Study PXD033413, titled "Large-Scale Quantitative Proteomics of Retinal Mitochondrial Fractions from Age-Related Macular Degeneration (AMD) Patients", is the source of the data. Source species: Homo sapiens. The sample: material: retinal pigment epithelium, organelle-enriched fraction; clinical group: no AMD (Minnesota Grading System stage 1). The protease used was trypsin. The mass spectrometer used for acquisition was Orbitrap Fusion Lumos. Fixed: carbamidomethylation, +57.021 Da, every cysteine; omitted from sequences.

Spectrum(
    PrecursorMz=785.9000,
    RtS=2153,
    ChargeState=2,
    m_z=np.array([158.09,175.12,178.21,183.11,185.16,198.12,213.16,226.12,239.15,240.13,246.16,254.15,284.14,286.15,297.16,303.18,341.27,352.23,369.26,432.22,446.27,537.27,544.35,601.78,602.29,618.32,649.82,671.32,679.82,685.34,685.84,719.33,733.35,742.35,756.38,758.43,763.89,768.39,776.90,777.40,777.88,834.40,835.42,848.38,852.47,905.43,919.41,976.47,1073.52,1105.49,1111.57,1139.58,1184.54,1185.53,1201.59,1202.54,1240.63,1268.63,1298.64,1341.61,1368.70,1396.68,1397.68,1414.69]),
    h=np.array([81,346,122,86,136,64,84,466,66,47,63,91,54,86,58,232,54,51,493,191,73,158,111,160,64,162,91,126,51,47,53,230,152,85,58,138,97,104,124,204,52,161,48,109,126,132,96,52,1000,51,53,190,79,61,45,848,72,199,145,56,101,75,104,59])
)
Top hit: IVRPWAEGTEEGAR (0.99)
Molecular formula: C68H107N21O22
Calculated monoisotopic mass: 1569.7900 Da
Order not fixed by the main ion series: I1-V2, G8-E10
Fragment assignments: 158.09 is y1-NH3; 175.12 is y1; 185.16 is a2; 213.16 is b2; 246.16 is y2; 284.14 is internal-PW; 286.15 is y3-NH3; 303.18 is y3; 341.27 is a3; 352.23 is b3-NH3; 369.26 is b3; 432.22 is y4; 601.78 is y11 2+; 671.32 is y12-NH3 2+; 679.82 is y12 2+; 719.33 is y7; 776.90 is prec-H2O 2+; 777.40 is prec-H2O 2+ isotope; 848.38 is y8; 852.47 is b7; 919.41 is y9; 1105.49 is y10; 1139.58 is b10; 1184.54 is y11-H2O; 1185.53 is y11-NH3; 1202.54 is y11; 1240.63 is a11; 1268.63 is b11; 1341.61 is y12-NH3; 1368.70 is a13; 1396.68 is b13; 1397.68 is b13 isotope